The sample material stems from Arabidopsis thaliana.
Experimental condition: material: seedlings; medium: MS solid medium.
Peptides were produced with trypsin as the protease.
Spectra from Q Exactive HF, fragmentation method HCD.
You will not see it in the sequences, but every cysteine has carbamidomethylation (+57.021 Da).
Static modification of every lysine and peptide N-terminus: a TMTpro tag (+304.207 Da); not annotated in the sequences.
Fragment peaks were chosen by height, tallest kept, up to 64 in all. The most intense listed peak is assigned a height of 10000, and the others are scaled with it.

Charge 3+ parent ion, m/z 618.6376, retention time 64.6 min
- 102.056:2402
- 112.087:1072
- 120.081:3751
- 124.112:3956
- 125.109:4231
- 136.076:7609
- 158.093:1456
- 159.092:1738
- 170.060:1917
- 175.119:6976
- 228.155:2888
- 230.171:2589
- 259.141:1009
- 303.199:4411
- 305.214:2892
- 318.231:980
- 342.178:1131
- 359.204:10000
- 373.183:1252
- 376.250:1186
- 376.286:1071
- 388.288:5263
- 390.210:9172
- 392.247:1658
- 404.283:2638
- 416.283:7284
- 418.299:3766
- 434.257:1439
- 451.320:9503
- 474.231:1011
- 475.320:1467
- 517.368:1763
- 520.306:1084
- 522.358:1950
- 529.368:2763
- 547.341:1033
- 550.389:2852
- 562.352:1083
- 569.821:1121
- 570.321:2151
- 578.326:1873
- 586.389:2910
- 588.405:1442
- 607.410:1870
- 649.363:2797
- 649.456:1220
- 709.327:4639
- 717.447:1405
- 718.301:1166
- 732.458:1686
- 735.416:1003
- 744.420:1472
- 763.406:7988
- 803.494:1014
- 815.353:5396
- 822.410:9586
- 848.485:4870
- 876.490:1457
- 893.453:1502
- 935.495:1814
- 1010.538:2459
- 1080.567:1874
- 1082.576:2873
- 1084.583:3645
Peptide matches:
* SWANLYPEDDPSR | 0.99
Precursor mass error: -0.4 ppm; Explained intensity: 31%; Backbone bonds with an ion: 10 of 12; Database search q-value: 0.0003
Identified fragments:
102.056,E immonium
112.087,R-NH3 immonium
136.076,Y immonium
158.093,y(1)-NH3
159.092,W immonium
175.119,y(1)
305.214,whole tag
342.178,y(3)-NH3
359.204,y(3)
392.247,b(1)
474.231,y(4)
578.326,b(2)
649.363,b(3)
718.301,y(6)
735.416,a(4)
763.406,b(4)
815.353,y(7)
876.490,b(5)